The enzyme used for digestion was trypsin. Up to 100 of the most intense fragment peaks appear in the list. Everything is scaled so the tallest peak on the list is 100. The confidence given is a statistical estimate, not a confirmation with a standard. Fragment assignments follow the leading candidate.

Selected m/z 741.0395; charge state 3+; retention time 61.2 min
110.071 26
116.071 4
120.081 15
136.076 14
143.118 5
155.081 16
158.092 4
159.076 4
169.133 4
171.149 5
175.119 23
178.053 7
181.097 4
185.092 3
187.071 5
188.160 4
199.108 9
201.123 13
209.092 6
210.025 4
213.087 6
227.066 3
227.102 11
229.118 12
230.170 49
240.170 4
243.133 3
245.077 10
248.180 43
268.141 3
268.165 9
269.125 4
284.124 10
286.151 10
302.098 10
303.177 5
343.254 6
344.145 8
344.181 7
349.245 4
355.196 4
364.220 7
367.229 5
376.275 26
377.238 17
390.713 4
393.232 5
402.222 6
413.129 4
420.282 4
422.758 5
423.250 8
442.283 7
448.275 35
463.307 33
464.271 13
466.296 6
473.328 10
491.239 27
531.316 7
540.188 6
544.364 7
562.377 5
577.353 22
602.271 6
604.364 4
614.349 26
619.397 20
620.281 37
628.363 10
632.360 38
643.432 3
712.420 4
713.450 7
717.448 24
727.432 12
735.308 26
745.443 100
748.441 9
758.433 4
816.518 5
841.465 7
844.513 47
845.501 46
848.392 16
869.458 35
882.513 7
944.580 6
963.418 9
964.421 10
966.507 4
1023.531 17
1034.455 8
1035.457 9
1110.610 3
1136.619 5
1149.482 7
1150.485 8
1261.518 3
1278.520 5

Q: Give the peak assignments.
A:
120.081,imm(F)
158.092,y1-NH3
175.119,y1
230.170,cleaved tag
286.151,y2-NH3
302.098,int. DAD
303.177,y2
344.145,int. VED
349.245,a1
377.238,b1
420.282,a2
448.275,b2
491.239,y4
602.271,y5-H2O
604.364,a4
614.349,b4-H2O
620.281,y5
632.360,b4
717.448,a5
727.432,b5-H2O
735.308,y6
745.443,b5
816.518,a6
844.513,b6
848.392,y7
963.418,y8
964.421,y8 iso1
1034.455,y9
1035.457,y9 iso1
1149.482,y10
1150.485,y10 iso1
1278.520,y11

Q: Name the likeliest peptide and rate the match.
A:
- [TMT6plex]-FAPSLVVEDADIDEGMQR	almost certain

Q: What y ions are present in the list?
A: y1, y2, y4, y5, y6, y7, y8, y9, y10 and y11.

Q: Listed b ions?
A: b1, b2, b4, b5 and b6.